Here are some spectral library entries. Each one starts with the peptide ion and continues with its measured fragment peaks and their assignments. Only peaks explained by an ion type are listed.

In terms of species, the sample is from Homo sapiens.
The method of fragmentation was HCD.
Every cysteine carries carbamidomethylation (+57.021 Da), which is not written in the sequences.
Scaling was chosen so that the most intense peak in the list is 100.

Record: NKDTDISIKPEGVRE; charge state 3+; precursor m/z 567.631
pico m/z 226.118, int. 11 "b2-NH3" / pico m/z 243.145, int. 6 "b2" /
pico m/z 332.107, int. 8 "internal DTD" / pico m/z 343.676, int. 20 "y6++" /
pico m/z 407.723, int. 8 "y7++" / pico m/z 460.253, int. 14 "y4" /
pico m/z 529.614, int. 9 "y14+++" / pico m/z 561.954, int. 9 "precursor-NH3+++" /
pico m/z 564.325, int. 14 "y10++" / pico m/z 574.245, int. 10 "b5" /
pico m/z 589.291, int. 8 "y5" / pico m/z 672.359, int. 10 "y12++" /
pico m/z 672.860, int. 11 "y12++ isotope" / pico m/z 686.345, int. 100 "y6" /
pico m/z 729.875, int. 30 "y13++" / pico m/z 774.361, int. 7 "b7" /
pico m/z 814.441, int. 15 "y7" / pico m/z 887.446, int. 7 "b8" /
pico m/z 1014.558, int. 9 "y9"
How sure: very strong, 99%